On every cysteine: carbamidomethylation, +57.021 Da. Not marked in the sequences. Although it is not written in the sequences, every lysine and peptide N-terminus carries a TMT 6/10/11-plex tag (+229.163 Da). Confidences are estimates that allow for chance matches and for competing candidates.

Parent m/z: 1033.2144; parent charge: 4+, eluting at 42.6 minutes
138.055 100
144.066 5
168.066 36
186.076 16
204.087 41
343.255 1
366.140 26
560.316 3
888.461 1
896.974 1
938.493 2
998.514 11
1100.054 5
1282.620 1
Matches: no peptide assigned
Measured neutral mass: 4128.828 Da

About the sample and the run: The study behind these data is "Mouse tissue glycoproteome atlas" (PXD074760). The sample was obtained from Mus musculus. This study builds a tissue-resolved N-glycoproteome and proteome atlas of adult male and female C57BL/6N mice across 19 tissues to find sex-linked glycosylation differences. For each tissue, digests from five male and five female mice plus a pooled reference were TMT11plex-labelled, then analysed as HILIC-enriched glycopeptide and unenriched peptide fractions. Experimental condition: strain: C57BL/6N; material: small intestine; extract: glycopeptide enriched (ZIC-HILIC); sex: 5 male and 5 female mice plus pooled reference in one TMT set. The peptides come from proteins digested with trypsin. Mass spectrometer: Orbitrap Exploris 240. Fragmentation method: HCD.